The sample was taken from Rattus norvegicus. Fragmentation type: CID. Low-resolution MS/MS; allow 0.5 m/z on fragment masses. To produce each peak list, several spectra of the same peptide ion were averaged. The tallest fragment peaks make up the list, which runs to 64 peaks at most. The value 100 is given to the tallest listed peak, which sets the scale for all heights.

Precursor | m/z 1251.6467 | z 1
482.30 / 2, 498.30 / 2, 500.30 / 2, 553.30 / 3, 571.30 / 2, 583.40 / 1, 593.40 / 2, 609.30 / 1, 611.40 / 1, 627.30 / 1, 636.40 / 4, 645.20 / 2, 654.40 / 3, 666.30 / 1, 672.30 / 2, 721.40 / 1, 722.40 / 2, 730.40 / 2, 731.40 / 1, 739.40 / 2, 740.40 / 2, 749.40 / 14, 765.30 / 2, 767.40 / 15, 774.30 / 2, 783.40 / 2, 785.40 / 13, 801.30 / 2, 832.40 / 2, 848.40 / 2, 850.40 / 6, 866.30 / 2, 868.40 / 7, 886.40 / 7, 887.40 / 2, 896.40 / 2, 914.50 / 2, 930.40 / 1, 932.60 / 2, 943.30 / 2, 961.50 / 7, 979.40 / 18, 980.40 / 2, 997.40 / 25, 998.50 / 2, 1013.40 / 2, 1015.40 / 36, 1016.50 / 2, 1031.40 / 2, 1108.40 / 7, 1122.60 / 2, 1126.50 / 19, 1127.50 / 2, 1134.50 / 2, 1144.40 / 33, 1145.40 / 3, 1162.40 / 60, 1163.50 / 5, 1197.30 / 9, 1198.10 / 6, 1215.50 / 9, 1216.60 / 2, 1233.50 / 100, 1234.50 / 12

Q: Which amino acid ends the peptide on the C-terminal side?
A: That is alanine (A).

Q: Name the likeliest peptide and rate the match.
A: EKLEATITEFA [99%]

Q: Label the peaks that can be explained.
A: 1122.60 y10, 785.40 b7, 1015.40 b9, 1162.40 b10, 553.30 b5-H2O, 767.40 b7-H2O, 868.40 b8-H2O, 997.40 b9-H2O, 1144.40 b10-H2O, 1233.50 p-H2O, 998.50 b9-H2O isotope, 1016.50 b9 isotope, 1145.40 b10-H2O isotope, 1163.50 b10 isotope